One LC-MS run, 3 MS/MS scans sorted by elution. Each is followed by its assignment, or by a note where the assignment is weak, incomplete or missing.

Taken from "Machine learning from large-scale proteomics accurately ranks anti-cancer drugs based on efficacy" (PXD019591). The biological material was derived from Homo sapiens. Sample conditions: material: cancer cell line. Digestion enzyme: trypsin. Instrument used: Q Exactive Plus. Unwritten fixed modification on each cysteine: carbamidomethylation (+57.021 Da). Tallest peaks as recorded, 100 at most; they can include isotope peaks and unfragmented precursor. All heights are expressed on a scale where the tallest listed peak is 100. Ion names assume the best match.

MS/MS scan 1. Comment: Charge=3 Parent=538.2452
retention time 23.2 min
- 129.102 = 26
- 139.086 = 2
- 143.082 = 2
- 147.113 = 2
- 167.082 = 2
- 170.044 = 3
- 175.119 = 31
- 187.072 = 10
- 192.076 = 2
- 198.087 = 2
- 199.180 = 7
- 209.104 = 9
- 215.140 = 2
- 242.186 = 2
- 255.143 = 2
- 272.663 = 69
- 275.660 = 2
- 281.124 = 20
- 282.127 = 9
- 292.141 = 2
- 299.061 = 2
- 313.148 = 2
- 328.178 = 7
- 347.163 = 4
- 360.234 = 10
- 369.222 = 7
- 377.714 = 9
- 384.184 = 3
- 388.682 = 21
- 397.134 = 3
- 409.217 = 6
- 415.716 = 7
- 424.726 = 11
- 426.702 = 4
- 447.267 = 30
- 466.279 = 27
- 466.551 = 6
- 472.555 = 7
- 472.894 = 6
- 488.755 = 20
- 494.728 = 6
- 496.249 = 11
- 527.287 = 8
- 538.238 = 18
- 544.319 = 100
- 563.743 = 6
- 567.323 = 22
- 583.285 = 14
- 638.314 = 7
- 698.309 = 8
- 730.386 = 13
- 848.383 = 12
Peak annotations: 175.12 y1, 187.07 internal EG, 215.14 internal LT, 242.19 b2, 272.66 y5^2+, 328.18 y6-18^2+, 360.23 y3, 447.27 y4, 544.32 y5, 730.39 y7
Sequences that fit:
#1 KLTS(ph)DEEGEPSGKR | 60%
#2 KLT(ph)SDEEGEPSGKR | 35%
Same sequence; the site is what is uncertain.

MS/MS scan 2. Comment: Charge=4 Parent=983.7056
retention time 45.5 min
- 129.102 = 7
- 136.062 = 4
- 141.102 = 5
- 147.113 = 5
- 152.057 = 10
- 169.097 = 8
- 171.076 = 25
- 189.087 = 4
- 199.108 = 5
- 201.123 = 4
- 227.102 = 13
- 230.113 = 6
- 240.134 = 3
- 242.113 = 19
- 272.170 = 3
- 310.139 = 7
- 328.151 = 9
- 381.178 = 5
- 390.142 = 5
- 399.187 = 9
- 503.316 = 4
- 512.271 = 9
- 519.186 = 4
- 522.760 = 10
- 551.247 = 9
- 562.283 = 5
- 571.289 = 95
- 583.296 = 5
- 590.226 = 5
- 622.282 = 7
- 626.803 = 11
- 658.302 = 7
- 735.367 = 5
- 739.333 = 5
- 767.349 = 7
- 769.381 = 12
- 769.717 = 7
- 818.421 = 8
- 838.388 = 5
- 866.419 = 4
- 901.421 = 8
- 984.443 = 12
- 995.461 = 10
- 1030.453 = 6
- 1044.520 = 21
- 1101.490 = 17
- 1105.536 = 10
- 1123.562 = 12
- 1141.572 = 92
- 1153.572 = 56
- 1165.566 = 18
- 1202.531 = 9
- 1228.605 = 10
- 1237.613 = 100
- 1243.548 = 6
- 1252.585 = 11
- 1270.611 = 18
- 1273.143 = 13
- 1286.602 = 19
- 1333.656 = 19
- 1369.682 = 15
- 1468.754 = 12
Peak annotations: 129.10 y1-18, 141.10 internal AP-28, 147.11 y1, 169.10 internal AP, 171.08 b2-18, 189.09 b2, 199.11 internal PE-28, 227.10 internal PE, 230.11 internal TQ, 240.13 internal APA, 242.11 b3-18, 310.14 internal PET-18, 328.15 internal PET, 381.18 internal PPEG, 390.14 internal CTQ, 399.19 internal TAPE, 503.32 y4, 512.27 internal PETAI, 519.19 internal ECTQ, 522.76 y9^2+, 562.28 y10-18^2+, 571.29 y10^2+, 626.80 y11-18^2+, 658.30 b7, 818.42 y7, 1044.52 y9, 1123.56 y10-18, 1141.57 y10, 1153.57 y21-98^2+, 1237.61 y23-98^2+, 1270.61 y11, 1273.14 y24-98^2+, 1286.60 y23^2+, 1369.68 y12, 1468.75 y13
Sequences that fit:
#1 STAPETAIECTQAPAPAS(ph)EDEKVVVEPPEGEEKVEK | 90%
Modifications: phosphorylation on S18; Formula: C163H264N41O67PS; Calculated mass: 3930.7970 Da

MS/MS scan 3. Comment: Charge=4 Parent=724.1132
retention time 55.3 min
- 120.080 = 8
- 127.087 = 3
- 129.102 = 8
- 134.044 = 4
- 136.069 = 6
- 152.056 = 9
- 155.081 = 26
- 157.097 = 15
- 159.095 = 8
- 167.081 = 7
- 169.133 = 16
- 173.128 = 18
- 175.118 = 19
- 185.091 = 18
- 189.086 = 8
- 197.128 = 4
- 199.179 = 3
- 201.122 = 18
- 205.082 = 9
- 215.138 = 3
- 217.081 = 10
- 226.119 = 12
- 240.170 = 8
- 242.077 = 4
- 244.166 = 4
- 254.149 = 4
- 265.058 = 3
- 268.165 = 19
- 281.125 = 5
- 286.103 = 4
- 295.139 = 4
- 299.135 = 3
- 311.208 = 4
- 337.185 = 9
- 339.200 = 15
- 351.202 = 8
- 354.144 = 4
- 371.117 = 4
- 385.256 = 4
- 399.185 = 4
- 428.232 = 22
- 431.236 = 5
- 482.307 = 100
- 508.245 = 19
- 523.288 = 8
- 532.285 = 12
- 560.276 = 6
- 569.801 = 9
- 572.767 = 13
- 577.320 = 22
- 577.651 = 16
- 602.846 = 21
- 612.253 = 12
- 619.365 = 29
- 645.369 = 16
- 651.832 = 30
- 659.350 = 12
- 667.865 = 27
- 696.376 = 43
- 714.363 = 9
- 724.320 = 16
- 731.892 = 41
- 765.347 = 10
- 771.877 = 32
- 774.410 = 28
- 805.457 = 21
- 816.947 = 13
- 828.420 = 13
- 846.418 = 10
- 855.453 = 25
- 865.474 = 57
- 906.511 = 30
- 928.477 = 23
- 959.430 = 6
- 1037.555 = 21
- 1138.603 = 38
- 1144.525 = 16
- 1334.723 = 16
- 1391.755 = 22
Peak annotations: 127.09 internal PG-28, 155.08 internal PG, 157.10 internal PS-28, 167.08 internal PS-18, 169.13 internal VP-28, 173.13 a2, 175.12 y1, 185.09 internal PS, 189.09 internal TS, 197.13 internal VP, 201.12 b2, 226.12 internal AGP, 254.15 internal GPV, 265.06 internal S(ph)P, 268.17 internal PGL, 281.13 internal PNS-18, 299.14 internal PNS, 339.20 internal PGLA, 385.26 y3, 431.24 internal VHPP, 482.31 y4, 523.29 internal PSPGLA, 569.80 y10^2+, 577.32 y17^3+, 577.65 y17^3+ M+1, 619.37 y5, 659.35 y12-17^2+, 667.87 y12^2+, 696.38 y13^2+, 731.89 y14^2+, 805.46 y7, 816.95 y16^2+, 865.47 y17^2+, 906.51 y8, 1037.56 y9, 1138.60 y10, 1334.72 y12, 1391.76 y13
Sequences that fit:
#1 TVQS(ph)PNSSVPSPGLAGPVTMTSVHPPIR | 50%
#2 TVQSPNSS(ph)VPSPGLAGPVTMTSVHPPIR | 20%
#3 TVQSPNSSVPS(ph)PGLAGPVTMTSVHPPIR | 15%
#4 TVQSPNS(ph)SVPSPGLAGPVTMTSVHPPIR | 10%
Same sequence; the site is what is uncertain.